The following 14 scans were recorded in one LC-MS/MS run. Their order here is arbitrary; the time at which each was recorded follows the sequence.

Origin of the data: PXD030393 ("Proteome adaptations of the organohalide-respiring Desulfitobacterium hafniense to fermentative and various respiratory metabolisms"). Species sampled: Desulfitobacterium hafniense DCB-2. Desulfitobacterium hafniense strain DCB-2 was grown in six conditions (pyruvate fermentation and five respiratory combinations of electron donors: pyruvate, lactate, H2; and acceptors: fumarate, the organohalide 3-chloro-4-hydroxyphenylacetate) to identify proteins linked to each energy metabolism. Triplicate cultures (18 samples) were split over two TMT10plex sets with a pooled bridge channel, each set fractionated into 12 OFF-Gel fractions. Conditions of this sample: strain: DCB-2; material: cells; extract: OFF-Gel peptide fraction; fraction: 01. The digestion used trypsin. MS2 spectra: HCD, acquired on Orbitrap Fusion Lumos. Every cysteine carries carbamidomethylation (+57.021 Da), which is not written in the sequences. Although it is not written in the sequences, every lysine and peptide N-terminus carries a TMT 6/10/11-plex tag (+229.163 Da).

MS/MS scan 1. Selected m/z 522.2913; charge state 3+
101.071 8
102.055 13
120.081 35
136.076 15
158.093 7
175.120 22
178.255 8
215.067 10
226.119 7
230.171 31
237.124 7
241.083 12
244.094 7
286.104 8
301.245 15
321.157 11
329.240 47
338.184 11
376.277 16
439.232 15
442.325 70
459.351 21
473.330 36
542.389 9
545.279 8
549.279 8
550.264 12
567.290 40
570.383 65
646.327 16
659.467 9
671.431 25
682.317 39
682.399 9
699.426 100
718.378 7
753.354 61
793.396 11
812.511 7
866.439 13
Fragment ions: imm. Q at 101.071; imm. E at 102.055; imm. Y at 136.076; y1-NH3 at 158.093; y1 at 175.120; intact tag at 230.171; internal-DQ at 244.094; a1 at 301.245; y2-NH3 at 321.157; b1 at 329.240; y2 at 338.184; y3 at 439.232; b2 at 442.325; a3 at 542.389; y4-H2O at 549.279; y4-NH3 at 550.264; y4 at 567.290; b3 at 570.383; a4 at 671.431; y5 at 682.317; b4-NH3 at 682.399; b4 at 699.426; y6 at 753.354; b5 at 812.511; y7 at 866.439
Ranking: {"VLQELADQTYR": "almost certain, 99%"}
tR = 93.0 min

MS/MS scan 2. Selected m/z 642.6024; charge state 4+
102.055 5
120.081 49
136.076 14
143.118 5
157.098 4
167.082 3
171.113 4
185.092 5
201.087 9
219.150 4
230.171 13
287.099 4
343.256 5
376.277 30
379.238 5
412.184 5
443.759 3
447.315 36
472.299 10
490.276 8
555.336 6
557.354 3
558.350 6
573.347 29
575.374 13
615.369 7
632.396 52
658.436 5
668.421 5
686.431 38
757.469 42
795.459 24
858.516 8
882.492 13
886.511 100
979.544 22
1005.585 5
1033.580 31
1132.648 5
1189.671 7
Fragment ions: imm. E at 102.055; imm. F at 120.081; imm. Y at 136.076; internal-GL-CO at 143.118; internal-VG at 157.098; internal-PS-H2O at 167.082; internal-GL at 171.113; internal-PS at 185.092; internal-AE at 201.087; intact tag at 230.171; internal-GDN at 287.099; b1 at 343.256; y1 at 376.277; y2 at 447.315; b2 at 472.299; y7 2+ at 490.276; b3-H2O at 555.336; y3-NH3 at 558.350; b3 at 573.347; y3 at 575.374; y4-NH3 at 615.369; y4 at 632.396; a4 at 658.436; b4-H2O at 668.421; b4 at 686.431; b5 at 757.469; y5 at 795.459; a6 at 858.516; y6 at 882.492; b6 at 886.511; y7 at 979.544; a7 at 1005.585; b7 at 1033.580; b8 at 1132.648; b9 at 1189.671
Ranking: {"IETIAEFVGLGDNPSYGQAK": "almost certain, 99%"}
tR = 120.2 min

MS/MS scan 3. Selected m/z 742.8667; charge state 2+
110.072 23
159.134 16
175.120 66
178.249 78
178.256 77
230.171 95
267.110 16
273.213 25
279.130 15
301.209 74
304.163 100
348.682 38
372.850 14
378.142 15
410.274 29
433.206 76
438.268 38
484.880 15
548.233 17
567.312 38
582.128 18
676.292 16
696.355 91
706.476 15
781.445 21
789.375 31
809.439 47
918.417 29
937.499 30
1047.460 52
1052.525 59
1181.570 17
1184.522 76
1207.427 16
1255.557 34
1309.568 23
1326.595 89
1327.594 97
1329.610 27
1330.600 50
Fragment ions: imm. H at 110.072; y1 at 175.120; intact tag at 230.171; internal-HE at 267.110; a1 at 273.213; b1 at 301.209; y2 at 304.163; a2 at 410.274; y3 at 433.206; b2 at 438.268; y4 at 548.233; b3 at 567.312; y5 at 676.292; b4 at 696.355; a5 at 781.445; y6 at 789.375; b5 at 809.439; y7 at 918.417; b6 at 937.499; y8 at 1047.460; b7 at 1052.525; b8 at 1181.570; y9 at 1184.522
Ranking: {"AHEEIQDEER": "almost certain, 99%"}
tR = 43.4 min

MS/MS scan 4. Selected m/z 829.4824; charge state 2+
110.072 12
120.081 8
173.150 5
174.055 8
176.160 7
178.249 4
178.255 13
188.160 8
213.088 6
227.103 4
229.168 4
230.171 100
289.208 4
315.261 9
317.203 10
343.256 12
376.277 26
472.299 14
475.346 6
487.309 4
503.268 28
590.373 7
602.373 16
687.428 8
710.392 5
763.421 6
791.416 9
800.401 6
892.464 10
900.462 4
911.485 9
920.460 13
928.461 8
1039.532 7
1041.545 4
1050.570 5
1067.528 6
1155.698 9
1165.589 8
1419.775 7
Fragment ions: intact tag at 230.171; a1 at 289.208; b1 at 317.203; y1 at 376.277; y2-NH3 at 487.309; b3 at 503.268; b6 at 800.401; a7 at 900.462; b7 at 928.461; b8 at 1041.545; y8 at 1155.698
Ranking: {"SADPAEQLLQK": "almost certain, 99%"}
tR = 86.9 min

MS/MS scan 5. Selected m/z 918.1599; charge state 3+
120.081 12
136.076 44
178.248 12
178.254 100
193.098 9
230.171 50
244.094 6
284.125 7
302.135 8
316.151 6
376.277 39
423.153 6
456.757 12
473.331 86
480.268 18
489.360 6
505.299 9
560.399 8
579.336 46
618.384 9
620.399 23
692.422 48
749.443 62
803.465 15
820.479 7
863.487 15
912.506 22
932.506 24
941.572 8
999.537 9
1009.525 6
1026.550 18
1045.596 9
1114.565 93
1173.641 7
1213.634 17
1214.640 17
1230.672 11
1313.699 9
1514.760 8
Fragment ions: imm. F at 120.081; imm. Y at 136.076; intact tag at 230.171; internal-NE at 244.094; internal-SDV-H2O at 284.125; internal-SDV at 302.135; internal-SDL at 316.151; y1 at 376.277; internal-GYSD at 423.153; y2 at 473.331; b2 at 480.268; b3 at 579.336; y3 at 620.399; b4 at 692.422; b5 at 749.443; y5 at 863.487; b6 at 912.506; b7 at 999.537; y6-NH3 at 1009.525; y6 at 1026.550; b8 at 1114.565; b9 at 1213.634; b9 isotope at 1214.640; b12 at 1514.760
Ranking: {"SYVIGYSDVVSDLVYNEFPK": "almost certain, 99%"}
tR = 122.8 min

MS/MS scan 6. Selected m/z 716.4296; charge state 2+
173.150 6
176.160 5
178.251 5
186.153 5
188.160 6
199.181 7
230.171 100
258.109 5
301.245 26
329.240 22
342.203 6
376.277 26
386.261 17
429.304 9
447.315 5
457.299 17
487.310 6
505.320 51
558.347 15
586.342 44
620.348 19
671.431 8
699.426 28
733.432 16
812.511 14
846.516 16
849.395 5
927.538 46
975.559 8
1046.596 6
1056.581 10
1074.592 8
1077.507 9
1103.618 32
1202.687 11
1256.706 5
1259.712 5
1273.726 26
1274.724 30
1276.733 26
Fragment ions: intact tag at 230.171; internal-GAE at 258.109; a1 at 301.245; b1 at 329.240; internal-LLD at 342.203; y1 at 376.277; b2 at 386.261; a3 at 429.304; b3 at 457.299; y2-H2O at 487.310; y2 at 505.320; a4 at 558.347; b4 at 586.342; y3 at 620.348; a5 at 671.431; b5 at 699.426; y4 at 733.432; b6 at 812.511; y5 at 846.516; b7 at 927.538; y6 at 975.559; y7 at 1046.596; b8 at 1056.581; y8 at 1103.618
Ranking: {"VGAELLDEK": "almost certain, 99%"}
tR = 87.3 min

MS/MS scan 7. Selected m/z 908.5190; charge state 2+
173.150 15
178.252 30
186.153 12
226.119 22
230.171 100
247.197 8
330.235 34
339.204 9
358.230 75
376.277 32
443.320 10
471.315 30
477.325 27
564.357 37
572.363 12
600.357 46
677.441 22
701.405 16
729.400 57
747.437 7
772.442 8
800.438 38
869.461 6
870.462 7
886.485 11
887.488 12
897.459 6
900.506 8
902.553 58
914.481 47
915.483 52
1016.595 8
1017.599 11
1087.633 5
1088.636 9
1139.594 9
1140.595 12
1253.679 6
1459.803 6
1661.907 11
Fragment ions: internal-PQ at 226.119; intact tag at 230.171; a1 at 330.235; internal-PQL at 339.204; b1 at 358.230; y1 at 376.277; a2 at 443.320; b2 at 471.315; y2 at 477.325; y3 at 564.357; a3 at 572.363; b3 at 600.357; y4 at 677.441; a4 at 701.405; b4 at 729.400; a5 at 772.442; b5 at 800.438; a6 at 886.485; a6 isotope at 887.488; b6-NH3 at 897.459; y6 at 902.553; b6 at 914.481; b6 isotope at 915.483; y7 at 1016.595; y8 at 1087.633; b8 at 1139.594; b8 isotope at 1140.595
Ranking: {"QLEEANPQLSTK": "almost certain, 99%"}
tR = 72.1 min

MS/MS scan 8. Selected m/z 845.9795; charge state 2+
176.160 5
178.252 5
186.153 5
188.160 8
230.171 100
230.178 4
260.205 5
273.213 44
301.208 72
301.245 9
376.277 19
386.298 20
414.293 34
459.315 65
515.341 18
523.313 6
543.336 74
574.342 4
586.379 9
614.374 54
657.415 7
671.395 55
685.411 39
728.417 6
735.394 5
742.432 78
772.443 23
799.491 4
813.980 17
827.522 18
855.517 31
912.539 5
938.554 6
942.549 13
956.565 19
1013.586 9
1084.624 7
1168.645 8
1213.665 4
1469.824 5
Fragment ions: intact tag at 230.171; a1 at 273.213; b1 at 301.208; y1 at 376.277; a2 at 386.298; b2 at 414.293; y2-CH4SO at 459.315; a3 at 515.341; y2 at 523.313; b3 at 543.336; y3-CH4SO at 574.342; a4 at 586.379; b4 at 614.374; a5 at 657.415; y4-CH4SO at 671.395; b5 at 685.411; y4 at 735.394; b6 at 742.432; y5-CH4SO at 772.443; precursor-CH4SO 2+ at 813.980; a7 at 827.522; b7 at 855.517; b8-H2O at 938.554; y7-CH4SO at 942.549; b8 at 956.565; y8-CH4SO at 1013.586; y9-CH4SO at 1084.624; b10 at 1168.645; y10-CH4SO at 1213.665
Ranking: {"AIEAAGITPDM(+15.99)K": "almost certain, 99%"}
tR = 77.6 min

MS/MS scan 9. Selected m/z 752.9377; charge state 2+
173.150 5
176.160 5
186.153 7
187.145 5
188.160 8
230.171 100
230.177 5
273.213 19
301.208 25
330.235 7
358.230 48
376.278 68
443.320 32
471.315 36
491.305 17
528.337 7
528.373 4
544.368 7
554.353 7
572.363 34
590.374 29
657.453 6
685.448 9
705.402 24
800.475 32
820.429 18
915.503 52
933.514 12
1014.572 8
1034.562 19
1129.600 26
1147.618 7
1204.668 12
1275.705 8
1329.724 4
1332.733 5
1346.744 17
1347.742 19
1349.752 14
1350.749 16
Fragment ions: intact tag at 230.171; a1 at 273.213; b1 at 301.208; a2 at 330.235; b2 at 358.230; y1 at 376.278; a3 at 443.320; b3 at 471.315; y2 at 491.305; a4 at 544.368; b4-H2O at 554.353; b4 at 572.363; y3 at 590.374; a5 at 657.453; b5 at 685.448; y4 at 705.402; b6 at 800.475; y5 at 820.429; b7 at 915.503; y6 at 933.514; b8 at 1014.572; y7 at 1034.562; b9 at 1129.600; y9 at 1204.668
Ranking: {"AGITIDDVDK": "almost certain, 99%"}
tR = 81.6 min

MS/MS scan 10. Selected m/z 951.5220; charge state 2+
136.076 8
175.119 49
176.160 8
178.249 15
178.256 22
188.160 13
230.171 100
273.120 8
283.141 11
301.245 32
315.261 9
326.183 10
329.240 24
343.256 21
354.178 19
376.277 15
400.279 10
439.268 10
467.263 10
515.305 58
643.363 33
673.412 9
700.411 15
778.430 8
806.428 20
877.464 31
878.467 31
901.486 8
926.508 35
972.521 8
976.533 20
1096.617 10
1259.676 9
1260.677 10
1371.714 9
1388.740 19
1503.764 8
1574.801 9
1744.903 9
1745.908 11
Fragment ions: imm. Y at 136.076; y1 at 175.119; intact tag at 230.171; y2-NH3 at 273.120; internal-PAGG at 283.141; a1 at 301.245; b1 at 329.240; internal-PAGGA at 354.178; b2 at 400.279; internal-PAGGAL at 467.263; b3 at 515.305; b4 at 643.363; a5 at 778.430; b5 at 806.428; b6 at 877.464; b6 isotope at 878.467; y10 at 926.508; b7 at 976.533; y12 at 1096.617; y13 at 1259.676; y13 isotope at 1260.677
Ranking: {"VADQYAVPAGGALAVDR": "almost certain, 99%"}
tR = 84.9 min

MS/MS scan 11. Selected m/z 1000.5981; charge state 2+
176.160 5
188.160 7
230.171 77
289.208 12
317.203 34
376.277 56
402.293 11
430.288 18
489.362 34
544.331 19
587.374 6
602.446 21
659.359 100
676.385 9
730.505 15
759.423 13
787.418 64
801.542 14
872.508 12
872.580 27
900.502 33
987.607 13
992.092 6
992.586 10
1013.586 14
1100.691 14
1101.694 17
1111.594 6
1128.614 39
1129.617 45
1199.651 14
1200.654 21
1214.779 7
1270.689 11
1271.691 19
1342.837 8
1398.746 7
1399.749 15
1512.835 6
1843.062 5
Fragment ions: intact tag at 230.171; a1 at 289.208; b1 at 317.203; y1 at 376.277; a2 at 402.293; b2 at 430.288; y2 at 489.362; b3 at 544.331; y3 at 602.446; b4 at 659.359; y4 at 730.505; a5 at 759.423; b5 at 787.418; y5 at 801.542; a6 at 872.508; y6 at 872.580; b6 at 900.502; y7 at 987.607; precursor-NH3 2+ at 992.092; precursor-NH3 2+ isotope at 992.586; b7 at 1013.586; y8 at 1100.691; y8 isotope at 1101.694; b8-NH3 at 1111.594; b8 at 1128.614; b8 isotope at 1129.617; b9 at 1199.651; b9 isotope at 1200.654; b10 at 1270.689; b11 at 1398.746
Ranking: {"SLNDQILDAAQLLK": "almost certain, 99%"}
tR = 116.9 min

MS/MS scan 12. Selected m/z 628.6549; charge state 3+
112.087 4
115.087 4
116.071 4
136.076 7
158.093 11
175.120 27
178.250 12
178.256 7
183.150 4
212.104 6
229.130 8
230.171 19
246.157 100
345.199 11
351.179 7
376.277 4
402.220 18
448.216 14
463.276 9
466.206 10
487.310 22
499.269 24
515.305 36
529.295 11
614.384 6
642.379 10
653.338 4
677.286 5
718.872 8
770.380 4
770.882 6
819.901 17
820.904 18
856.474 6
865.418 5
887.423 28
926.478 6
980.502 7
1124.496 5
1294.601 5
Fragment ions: imm. R-NH3 at 112.087; y1-NH3 at 158.093; y1 at 175.120; internal-PN at 212.104; y2-NH3 at 229.130; intact tag at 230.171; y2 at 246.157; b1 at 345.199; b2 at 402.220; y4 at 448.216; a3 at 487.310; b7 2+ at 499.269; b3 at 515.305; y6 at 677.286; b11 2+ at 718.872; y14 2+ at 770.380; y14 2+ isotope at 770.882; b13 2+ at 819.901; y8 at 887.423; b7-NH3 at 980.502
Ranking: {"DGIPNRDPLNDSDAR": "almost certain, 99%"}
tR = 64.3 min

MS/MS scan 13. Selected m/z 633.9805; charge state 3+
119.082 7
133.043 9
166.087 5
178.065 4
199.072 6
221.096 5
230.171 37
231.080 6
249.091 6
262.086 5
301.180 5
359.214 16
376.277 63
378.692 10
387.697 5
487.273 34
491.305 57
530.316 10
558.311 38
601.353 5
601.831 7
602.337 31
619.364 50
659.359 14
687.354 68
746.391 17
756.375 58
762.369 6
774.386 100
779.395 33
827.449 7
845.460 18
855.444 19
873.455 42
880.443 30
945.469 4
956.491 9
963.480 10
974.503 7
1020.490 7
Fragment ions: imm. C(cam) at 133.043; internal-M(+15.99)T-CO at 221.096; intact tag at 230.171; internal-M(+15.99)T-H2O at 231.080; internal-M(+15.99)T at 249.091; internal-TC at 262.086; y3-H2O 2+ at 301.180; b1 at 359.214; y1 at 376.277; b2 at 487.273; y2 at 491.305; a3 at 530.316; b3 at 558.311; y3-H2O at 601.353; y3-NH3 at 602.337; y3 at 619.364; a4 at 659.359; b4 at 687.354; a5 at 746.391; b5-H2O at 756.375; y4-NH3 at 762.369; b5 at 774.386; y4 at 779.395; a6 at 845.460; b6-H2O at 855.444; b6 at 873.455; y5 at 880.443; b7-CH4SO at 956.491; y6-CH4SO at 963.480; b7 at 1020.490
Ranking: {"EQAESVM(+15.99)TCQDK": "almost certain, 99%"}
tR = 55.2 min

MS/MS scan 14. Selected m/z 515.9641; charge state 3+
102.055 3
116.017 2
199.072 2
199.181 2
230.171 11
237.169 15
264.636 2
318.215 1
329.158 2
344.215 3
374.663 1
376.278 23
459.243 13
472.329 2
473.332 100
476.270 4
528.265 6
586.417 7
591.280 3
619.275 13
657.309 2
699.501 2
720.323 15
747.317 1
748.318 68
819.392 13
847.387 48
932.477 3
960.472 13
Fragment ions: imm. E at 102.055; intact tag at 230.171; y2 2+ at 237.169; b1 at 344.215; y1 at 376.278; b2 at 459.243; y2 at 473.332; y3 at 586.417; a3 at 591.280; b3 at 619.275; y4 at 699.501; a4 at 720.323; b4 at 748.318; a5 at 819.392; b5 at 847.387; a6 at 932.477; b6 at 960.472
Ranking: {"NDCEVIIPK": "almost certain, 99%"}
tR = 80.2 min